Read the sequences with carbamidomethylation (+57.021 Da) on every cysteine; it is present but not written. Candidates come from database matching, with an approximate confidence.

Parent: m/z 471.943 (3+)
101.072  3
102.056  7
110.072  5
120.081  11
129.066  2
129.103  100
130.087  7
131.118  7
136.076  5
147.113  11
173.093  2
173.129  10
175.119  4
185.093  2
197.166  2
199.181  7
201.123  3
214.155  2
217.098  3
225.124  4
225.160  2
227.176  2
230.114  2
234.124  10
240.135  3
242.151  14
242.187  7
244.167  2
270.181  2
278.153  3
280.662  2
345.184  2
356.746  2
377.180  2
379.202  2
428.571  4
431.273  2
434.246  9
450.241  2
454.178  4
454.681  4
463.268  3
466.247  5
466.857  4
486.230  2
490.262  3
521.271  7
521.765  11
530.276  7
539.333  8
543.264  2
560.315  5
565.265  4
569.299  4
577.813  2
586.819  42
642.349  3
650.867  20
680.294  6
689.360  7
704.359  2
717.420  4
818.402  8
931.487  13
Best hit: LKLQLEEERQK
Probability correct: 99%
Close rivals: none
Chemical formula: C61H108N18O20
Calculated monoisotopic mass: 1412.7987 Da
Share of listed intensity explained: 63%
Species: Homo sapiens
Observed mass: 1412.807 Da
Annotation: 147.113 is y1+, 431.273 is y3+, 560.315 is y4+, 280.662 is y4++, 689.360 is y5+, 345.184 is y5++, 818.402 is y6+, 931.487 is y7+, 466.247 is y7++, 530.276 is y8++, 586.819 is y9++, 650.867 is y10++, 434.246 is y10+++, 242.187 is b2+, 129.103 is y1-H2O+, 130.087 is y1-NH3+, 521.271 is y8-H2O++, 521.765 is y8-NH3++, 577.813 is y9-H2O++, 642.349 is y10-NH3++, 225.160 is b2-NH3+, 101.072 is Q immonium, 102.056 is E immonium

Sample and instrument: The analysed material came from Homo sapiens. Experimental condition: strain: HUVEC; material: endothelial cell lysate immunoprecipitate; treatment: untreated; time: 0 min; extract: control IP (mouse IgG); method: nanoLC-MS/MS Q Exactive, label-free DDA. Protease for the digest: trypsin. The peptide ions were fragmented by HCD.